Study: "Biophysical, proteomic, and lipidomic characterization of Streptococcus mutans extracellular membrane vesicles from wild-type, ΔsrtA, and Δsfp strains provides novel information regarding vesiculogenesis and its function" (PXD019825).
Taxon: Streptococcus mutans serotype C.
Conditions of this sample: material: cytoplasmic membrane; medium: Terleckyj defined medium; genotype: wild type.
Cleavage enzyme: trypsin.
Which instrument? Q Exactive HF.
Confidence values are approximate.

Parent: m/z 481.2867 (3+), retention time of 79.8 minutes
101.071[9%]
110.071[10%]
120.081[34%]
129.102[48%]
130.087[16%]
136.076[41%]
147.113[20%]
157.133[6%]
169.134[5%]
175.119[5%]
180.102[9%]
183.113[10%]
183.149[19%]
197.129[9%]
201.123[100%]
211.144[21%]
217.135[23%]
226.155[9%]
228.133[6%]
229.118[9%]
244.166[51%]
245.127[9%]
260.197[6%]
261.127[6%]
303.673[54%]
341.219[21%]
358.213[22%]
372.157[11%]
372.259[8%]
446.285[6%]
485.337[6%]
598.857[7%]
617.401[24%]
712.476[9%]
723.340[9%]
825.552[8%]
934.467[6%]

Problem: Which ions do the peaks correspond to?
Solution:
147.11 → y1
244.17 → y2
372.26 → y3
485.34 → y4
712.48 → y6
825.55 → y7
229.12 → b2
129.10 → y1-H2O
130.09 → y1-NH3
226.16 → y2-H2O
598.86 → y10-NH3^2
201.12 → a2
341.22 → INL internal
101.07 → immonium Q

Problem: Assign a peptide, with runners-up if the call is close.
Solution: DLQLM(ox)INLLKPK (prob. 0.99)

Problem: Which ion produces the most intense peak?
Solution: m/z 201.123 is due to a2, that is, the first 2 residues (DL), charge 1+, minus CO.

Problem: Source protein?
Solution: Ribonuclease J (rnj, A0AAX1K353), residues 370 to 381.

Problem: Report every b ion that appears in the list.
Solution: b2.

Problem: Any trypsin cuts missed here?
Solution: Missed sites: 0.